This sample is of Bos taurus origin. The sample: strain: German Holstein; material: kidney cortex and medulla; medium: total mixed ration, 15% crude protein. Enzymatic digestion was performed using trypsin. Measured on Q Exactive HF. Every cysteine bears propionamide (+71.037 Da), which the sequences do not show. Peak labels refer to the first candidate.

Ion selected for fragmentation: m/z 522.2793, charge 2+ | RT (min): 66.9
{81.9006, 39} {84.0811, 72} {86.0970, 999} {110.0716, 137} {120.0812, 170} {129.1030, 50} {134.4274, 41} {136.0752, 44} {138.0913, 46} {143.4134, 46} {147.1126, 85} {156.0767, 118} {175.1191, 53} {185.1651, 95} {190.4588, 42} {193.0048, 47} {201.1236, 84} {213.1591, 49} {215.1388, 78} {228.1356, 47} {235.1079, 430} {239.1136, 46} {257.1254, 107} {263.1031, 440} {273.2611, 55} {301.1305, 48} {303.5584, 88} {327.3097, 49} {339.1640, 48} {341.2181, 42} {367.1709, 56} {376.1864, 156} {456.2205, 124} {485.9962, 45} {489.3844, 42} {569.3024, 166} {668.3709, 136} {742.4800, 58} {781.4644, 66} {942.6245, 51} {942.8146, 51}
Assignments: 156.0767: y1 +H, 257.1254: y2 +T, 456.2205: y4 +AQ, 569.3024: y5 +L, 668.3709: y6 +V, 781.4644: y7 +L, 263.1031: b2 +DF, 376.1864: b3 +L, 239.1136: y2-H2O, 367.1709: y3-H2O, 235.1079: a2, 185.1651: int. LV-CO, 213.1591: int. LV, 86.0970: immonium L/I, 110.0716: immonium H, 120.0812: immonium F
Best hit: DFLVLAQTH - high, 99%
Formula: C48H74N12O14; Theoretical neutral mass: 1042.5447 Da; Precursor error: -0.7 ppm; Protein match: Oxysterol-binding protein (OSBP, E1BPW1); Position in protein: 280-288; Measured neutral mass: 1042.544 Da; Peptide ends: one end was not made by the enzyme; Residues the ladder does not order: D1-F2, A6-Q7